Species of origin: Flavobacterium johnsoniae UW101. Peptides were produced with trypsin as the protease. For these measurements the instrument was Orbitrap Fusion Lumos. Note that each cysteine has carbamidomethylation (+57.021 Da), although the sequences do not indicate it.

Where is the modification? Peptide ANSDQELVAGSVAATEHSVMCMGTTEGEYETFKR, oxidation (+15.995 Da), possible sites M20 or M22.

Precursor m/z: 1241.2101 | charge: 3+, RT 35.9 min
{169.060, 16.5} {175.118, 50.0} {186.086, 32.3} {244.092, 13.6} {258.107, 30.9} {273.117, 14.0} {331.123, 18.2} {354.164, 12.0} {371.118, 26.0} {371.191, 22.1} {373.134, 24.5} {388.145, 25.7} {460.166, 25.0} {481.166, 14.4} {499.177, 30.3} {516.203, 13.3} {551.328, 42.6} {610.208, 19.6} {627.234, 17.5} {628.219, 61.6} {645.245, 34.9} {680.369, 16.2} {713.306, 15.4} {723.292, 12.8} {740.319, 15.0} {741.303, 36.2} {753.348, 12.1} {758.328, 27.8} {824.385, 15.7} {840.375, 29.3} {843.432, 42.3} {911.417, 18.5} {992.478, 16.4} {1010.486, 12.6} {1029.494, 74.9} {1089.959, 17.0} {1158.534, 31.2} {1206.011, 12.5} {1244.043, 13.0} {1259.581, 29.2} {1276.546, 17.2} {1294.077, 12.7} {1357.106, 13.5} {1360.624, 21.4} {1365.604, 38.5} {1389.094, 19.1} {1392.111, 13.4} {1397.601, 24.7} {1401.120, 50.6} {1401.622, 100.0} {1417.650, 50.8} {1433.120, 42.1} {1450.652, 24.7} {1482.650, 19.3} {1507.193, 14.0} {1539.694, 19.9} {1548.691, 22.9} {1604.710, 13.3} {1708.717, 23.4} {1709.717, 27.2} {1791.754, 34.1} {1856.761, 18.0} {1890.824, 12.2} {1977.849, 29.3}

The site that agrees with y13 at 1548.691 and y14 at 1708.717 is M20 and not M22. M20 bears the modification, and the peptide is ANSDQELVAGSVAATEHSVM(+15.99)CMGTTEGEYETFKR.

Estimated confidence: confident
Ions assigned:
169.060  b2-NH3
175.118  y1
186.086  b2
244.092  internal DQ
258.107  internal QE
273.117  b3
331.123  internal SDQ
371.118  b4-NH3
371.191  internal QEL
373.134  internal DQE
388.145  b4
460.166  internal SDQE
499.177  b5-NH3
516.203  b5
551.328  y4
627.234  b6-H2O
628.219  b6-NH3
645.245  b6
680.369  y5
740.319  b7-H2O
741.303  b7-NH3
758.328  b7
840.375  b8-NH3
843.432  y6
1029.494  y8
1089.959  y18^2
1158.534  y9
1259.581  y10
1360.624  y11
1365.604  y25-CH4SO^2
1389.094  y25-NH3^2
1397.601  y25^2
1401.120  y26-CH4SO^2
1401.622  y26-CH4SO^2 M+1
1417.650  y12
1433.120  y26^2
1450.652  y27-CH4SO^2
1482.650  y27^2
1548.691  y13
1708.717  y14
1709.717  y14 M+1
1791.754  y15-CH4SO
1890.824  y16-CH4SO
1977.849  y17-CH4SO